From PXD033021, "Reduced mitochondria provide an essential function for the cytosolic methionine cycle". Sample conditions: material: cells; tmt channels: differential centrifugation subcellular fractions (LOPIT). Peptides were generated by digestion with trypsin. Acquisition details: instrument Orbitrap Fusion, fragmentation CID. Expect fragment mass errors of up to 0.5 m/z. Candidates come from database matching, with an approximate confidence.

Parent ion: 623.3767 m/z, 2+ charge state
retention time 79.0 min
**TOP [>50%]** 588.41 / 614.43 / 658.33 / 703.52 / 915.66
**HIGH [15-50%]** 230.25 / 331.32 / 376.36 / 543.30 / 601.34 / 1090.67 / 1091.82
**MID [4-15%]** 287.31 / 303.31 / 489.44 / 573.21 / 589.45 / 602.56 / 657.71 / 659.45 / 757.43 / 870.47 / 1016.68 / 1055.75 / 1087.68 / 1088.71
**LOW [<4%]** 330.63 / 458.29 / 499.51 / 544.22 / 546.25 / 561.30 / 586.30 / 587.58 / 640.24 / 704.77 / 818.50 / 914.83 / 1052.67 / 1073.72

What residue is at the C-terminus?
K = lysine.

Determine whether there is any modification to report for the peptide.
Yes, it is modified: a TMT 6/10/11-plex tag on the N-terminus and a TMT 6/10/11-plex tag on K7.

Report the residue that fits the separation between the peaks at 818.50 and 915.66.
Spacing 97.16 -> proline (P), residue mass 97.05.

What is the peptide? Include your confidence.
[TMT6plex]-TPDDVLK[TMT6plex] (high)

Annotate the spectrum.
y1: 376.36
y2: 489.44
y3: 588.41
y4: 703.52
y5: 818.50
y6: 915.66
y6(2+): 458.29
b1: 331.32
b3: 543.30
b4: 658.33
b5: 757.43
b6: 870.47
b4-H2O: 640.24
a1: 303.31
prec-H2O(2+): 614.43
b3 iso1: 544.22
y3 iso1: 589.45
b4 iso1: 659.45

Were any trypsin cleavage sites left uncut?
It has none.

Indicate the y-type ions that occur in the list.
y1, y2, y3, y4, y5 and y6.

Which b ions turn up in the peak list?
b1, b3, b4, b5 and b6.

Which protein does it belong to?
Krr family protein (PAPYR_2613, A0ABQ8UUD5), residues 618 to 624.